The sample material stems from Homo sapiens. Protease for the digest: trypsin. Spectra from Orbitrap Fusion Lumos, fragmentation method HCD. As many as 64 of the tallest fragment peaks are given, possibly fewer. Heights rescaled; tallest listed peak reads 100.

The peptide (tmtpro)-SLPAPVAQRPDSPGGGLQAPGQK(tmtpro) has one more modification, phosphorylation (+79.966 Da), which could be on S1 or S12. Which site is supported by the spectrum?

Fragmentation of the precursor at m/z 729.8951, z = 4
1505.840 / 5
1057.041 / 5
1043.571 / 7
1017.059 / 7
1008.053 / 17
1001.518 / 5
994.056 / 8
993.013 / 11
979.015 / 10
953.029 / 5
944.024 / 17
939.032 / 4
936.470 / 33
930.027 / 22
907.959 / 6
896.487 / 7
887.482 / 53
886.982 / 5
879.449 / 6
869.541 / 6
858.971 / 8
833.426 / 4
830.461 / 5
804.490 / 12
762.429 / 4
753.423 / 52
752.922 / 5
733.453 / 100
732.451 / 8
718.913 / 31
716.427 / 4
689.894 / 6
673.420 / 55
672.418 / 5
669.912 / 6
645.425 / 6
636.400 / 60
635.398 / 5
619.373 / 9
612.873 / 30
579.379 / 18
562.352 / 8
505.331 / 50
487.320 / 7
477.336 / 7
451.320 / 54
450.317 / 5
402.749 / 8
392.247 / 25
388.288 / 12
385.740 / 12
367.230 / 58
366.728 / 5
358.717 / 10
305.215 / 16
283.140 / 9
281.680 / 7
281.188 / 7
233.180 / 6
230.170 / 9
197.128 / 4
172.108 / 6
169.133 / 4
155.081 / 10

Assigned site S12: (tmtpro)-SLPAPVAQRPDS(ph)PGGGLQAPGQK(tmtpro). b2 at 505.331, b4 at 673.420 and b11^2+ at 718.913 will fit S12 but will not fit S1.

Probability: 99%
Fragment ions: int PG at 155.08, int PV-CO at 169.13, int PV at 197.13, y2-NH3^2+ at 281.68, int PGQ at 283.14, whole tag at 305.22, y4-NH3^2+ at 358.72, y4^2+ at 367.23, b1 at 392.25, y5^2+ at 402.75, y1 at 451.32, a2 at 477.34, b2-H2O at 487.32, b2 at 505.33, y2-NH3 at 562.35, y2 at 579.38, b9^2+ at 612.87, y3-NH3 at 619.37, y3 at 636.40, a4 at 645.43, b4 at 673.42, y4-NH3 at 716.43, b11^2+ at 718.91, y4 at 733.45, b12-H3PO4^2+ at 753.42, y5 at 804.49, b14-H3PO4^2+ at 830.46, b15-H3PO4^2+ at 858.97, b6 at 869.54, b14^2+ at 879.45, b16-H3PO4^2+ at 887.48, b15^2+ at 907.96, b16^2+ at 936.47, b17-H3PO4^2+ at 944.02, b17^2+ at 993.01, b18-H3PO4^2+ at 1008.05, b19-H3PO4^2+ at 1043.57, b18^2+ at 1057.04, b12-H3PO4 at 1505.84